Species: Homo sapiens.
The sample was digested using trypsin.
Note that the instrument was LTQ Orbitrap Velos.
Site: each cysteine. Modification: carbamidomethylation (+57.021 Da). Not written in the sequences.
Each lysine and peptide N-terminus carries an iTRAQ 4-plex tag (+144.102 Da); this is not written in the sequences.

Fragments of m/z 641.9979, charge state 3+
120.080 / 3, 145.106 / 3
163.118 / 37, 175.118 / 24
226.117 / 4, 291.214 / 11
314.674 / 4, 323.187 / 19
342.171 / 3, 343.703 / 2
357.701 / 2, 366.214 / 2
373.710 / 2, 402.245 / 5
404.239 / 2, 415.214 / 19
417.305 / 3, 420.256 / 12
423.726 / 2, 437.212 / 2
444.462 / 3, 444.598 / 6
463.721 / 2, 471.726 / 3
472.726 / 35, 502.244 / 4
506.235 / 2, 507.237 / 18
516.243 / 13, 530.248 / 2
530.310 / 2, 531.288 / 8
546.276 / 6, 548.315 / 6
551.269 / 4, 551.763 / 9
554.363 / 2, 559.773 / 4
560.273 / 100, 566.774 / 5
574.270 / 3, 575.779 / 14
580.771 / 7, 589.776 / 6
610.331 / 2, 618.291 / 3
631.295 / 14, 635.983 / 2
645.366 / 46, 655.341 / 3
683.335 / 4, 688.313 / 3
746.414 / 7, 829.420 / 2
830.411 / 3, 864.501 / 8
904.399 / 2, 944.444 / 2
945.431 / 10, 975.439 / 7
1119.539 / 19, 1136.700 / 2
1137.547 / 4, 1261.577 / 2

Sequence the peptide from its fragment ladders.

Since the precursor at m/z 641.9979 has charge 3+, its neutral mass is 1922.972 Da.

y ladder from the C-terminus, baseline water + proton = 19.018:
y1 291.214: +272.196 = K(+144.10)
y2 420.256: +129.042 = E
y3 548.315: +128.059 = Q
y4 645.366: +97.051 = P
y5 746.414: +101.048 = T
Delta mass, final y ion to intact peptide (MH+): 1177.57 = a stretch that the mass alone does not identify

b ladder from the N-terminus, baseline proton = 1.007:
b1 417.305: +416.298 = K(+144.10) with the terminal +144.10
b2 554.363: +137.058 = H
b4 829.420: +275.057 = tentatively C(+57.02) + D, order unknown
b5 944.444: +115.024 = D

Given the precursor mass, the b ion at 944.444 and the y ion at 746.414 break bonds that are 234.13 apart: tentatively H + P, order unknown

Reading, N- to C-terminus: KH(275.057 Da)D(234.13 Da)TPQEK (unresolved stretches are given as masses).

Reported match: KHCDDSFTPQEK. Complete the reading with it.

The gap of 275.057 is C[Carbamidomethyl]D, calculated 275.058.
The gap of 234.13 is SF, calculated 234.100.
Peptide mass: 1922.952 Da (calculated).

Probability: 90%
Peaks accounted for:
| m/z | ion |
|---|---|
| 291.214 | y1 |
| 420.256 | y2 |
| 548.315 | y3 |
| 645.366 | y4 |
| 323.187 | y4++ |
| 746.414 | y5 |
| 373.710 | y5++ |
| 417.305 | b1 |
| 554.363 | b2 |
| 357.701 | b3++ |
| 829.420 | b4 |
| 415.214 | b4++ |
| 944.444 | b5 |
| 472.726 | b5++ |
| 516.243 | b6++ |
| 589.776 | b7++ |
| 402.245 | y2-H2O |
| 531.288 | y3-NH3 |
| 314.674 | y4-NH3++ |
| 463.721 | b5-H2O++ |
| 507.237 | b6-H2O++ |
| 580.771 | b7-H2O++ |
| 1261.577 | b8-H2O |
| 631.295 | b8-H2O++ |
| 635.983 | precursor-H2O+++ |
| 226.117 | int PQ |
| 120.080 | immonium F |